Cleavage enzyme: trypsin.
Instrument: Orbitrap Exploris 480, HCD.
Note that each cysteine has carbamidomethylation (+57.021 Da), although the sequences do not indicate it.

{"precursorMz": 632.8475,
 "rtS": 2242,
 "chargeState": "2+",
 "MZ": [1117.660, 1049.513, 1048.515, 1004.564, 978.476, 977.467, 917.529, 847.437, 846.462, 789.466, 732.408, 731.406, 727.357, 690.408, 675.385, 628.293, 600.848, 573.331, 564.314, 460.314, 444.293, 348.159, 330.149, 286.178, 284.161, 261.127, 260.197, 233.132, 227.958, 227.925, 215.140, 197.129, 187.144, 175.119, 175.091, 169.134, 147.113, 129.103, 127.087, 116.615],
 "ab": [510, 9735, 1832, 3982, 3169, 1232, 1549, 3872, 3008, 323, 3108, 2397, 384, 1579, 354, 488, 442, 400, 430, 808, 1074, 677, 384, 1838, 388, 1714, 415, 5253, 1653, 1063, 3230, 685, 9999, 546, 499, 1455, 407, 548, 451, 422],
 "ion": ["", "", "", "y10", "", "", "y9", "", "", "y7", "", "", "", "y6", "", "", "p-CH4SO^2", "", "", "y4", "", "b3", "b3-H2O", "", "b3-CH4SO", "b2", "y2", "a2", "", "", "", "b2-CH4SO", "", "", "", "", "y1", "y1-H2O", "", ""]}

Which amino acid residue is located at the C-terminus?
It is lysine (K).

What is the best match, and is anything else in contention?
M[+15.9949]LSAGVTETVLK
Match confidence: 99%

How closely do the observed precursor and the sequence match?
By calculation the m/z is 632.8445, which means an error of +4.7 ppm.

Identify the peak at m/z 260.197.
The peak at m/z 260.197 is the ion y2, which here means the last 2 residues (LK), charge 1+.